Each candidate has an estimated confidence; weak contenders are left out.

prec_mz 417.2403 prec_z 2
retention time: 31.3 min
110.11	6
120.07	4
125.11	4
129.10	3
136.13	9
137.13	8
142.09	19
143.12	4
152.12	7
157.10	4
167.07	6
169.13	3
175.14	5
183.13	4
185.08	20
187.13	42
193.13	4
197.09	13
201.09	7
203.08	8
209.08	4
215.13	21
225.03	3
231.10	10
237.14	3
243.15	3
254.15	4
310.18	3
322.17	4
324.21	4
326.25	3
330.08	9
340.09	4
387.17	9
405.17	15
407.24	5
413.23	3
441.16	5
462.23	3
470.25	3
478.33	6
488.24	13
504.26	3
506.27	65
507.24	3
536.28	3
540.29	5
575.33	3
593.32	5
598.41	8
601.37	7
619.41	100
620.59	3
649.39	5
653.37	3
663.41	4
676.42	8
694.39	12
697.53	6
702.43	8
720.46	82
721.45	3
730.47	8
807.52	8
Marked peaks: 185.08 = y1 +R(+10.01), 405.17 = y3 +GY, 506.27 = y4 +T, 619.41 = y5 +I, 720.46 = y6 +T, 215.13 = b2 +IT, 649.39 = b6, 167.07 = y1-H2O, 387.17 = y3-H2O, 488.24 = y4-H2O, 601.37 = y5-H2O, 702.43 = y6-H2O, 197.09 = b2-H2O, 187.13 = a2, 136.13 = imm. Y, 507.24 = y4 13C, 620.59 = y5 13C, 721.45 = y6 13C
Candidate: ITITGYR(+10.01)
Certainty: high, 99%
Monoisotopic mass: 832.4682 Da
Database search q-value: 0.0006
Precursor neutral mass: 832.466 Da
Residues the ladder does not order: G5-Y6

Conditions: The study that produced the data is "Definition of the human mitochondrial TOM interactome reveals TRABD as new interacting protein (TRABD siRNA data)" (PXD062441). The sample material stems from Homo sapiens. Conditions of this sample: strain: HEK293 Flp-In T-REx; material: whole cell lysate; medium: SILAC DMEM high glucose with 10% dialyzed FBS; time: 72 h after siRNA transfection; silac mix: TRABD siRNA versus non-targeting siRNA. The protease used was trypsin. How were the spectra acquired? On Orbitrap Ascend, using HCD. MS2 resolution: low (0.5 m/z tolerance).